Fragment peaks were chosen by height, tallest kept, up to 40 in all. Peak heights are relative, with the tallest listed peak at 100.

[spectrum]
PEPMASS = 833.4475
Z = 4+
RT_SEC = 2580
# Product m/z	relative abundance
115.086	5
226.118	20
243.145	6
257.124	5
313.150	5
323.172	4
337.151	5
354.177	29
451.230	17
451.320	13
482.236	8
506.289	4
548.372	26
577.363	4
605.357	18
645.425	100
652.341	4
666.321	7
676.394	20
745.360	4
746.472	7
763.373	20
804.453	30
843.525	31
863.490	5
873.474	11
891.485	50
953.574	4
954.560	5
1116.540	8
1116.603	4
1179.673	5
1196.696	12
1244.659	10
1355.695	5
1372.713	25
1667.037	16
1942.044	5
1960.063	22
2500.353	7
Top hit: [TMTpro]-GSGVAQSPQQQPPQQPSQPQQPTPPK[TMTpro] (prob. 99%)
Mods: a TMTpro tag on the N-terminus and a TMTpro tag on K26
Explained intensity: 84%
From protein: Phosphofurin acidic cluster sorting protein 1 (Pacs1, O88588)
Protein positions: 22-47
Stretches of unproven order: G1-G3, P8-Q9, P12-Q18, P19-Q21
Peak assignments:
int. PQ	226.118
int. QQ	257.124
int. QSP	313.150
int. QPP	323.172
int. PQQ	354.177
int. QQPP	451.230
y1	451.320
int. PQQQ	482.236
b3	506.289
y2	548.372
a4	577.363
b4	605.357
y3	645.425
int. PQQPSQ	666.321
b5	676.394
y4	746.472
b6	804.453
y5	843.525
a7	863.490
b7-H2O	873.474
b7	891.485
y6-H2O	953.574
y6-NH3	954.560
b9	1116.603
y8-NH3	1179.673
y8	1196.696
b10	1244.659
b11-NH3	1355.695
b11	1372.713
y15-NH3	1942.044

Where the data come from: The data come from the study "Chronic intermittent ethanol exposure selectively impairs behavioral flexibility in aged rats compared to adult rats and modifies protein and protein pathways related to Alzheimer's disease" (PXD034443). Sampled organism(s): Rattus norvegicus. Recorded for this sample: material: hippocampus; time: aged (70 weeks old at start); tmt mix: ethanol gavage and water gavage rats; fraction: 24. The digest was prepared with trypsin. MS/MS acquired on Q Exactive HF.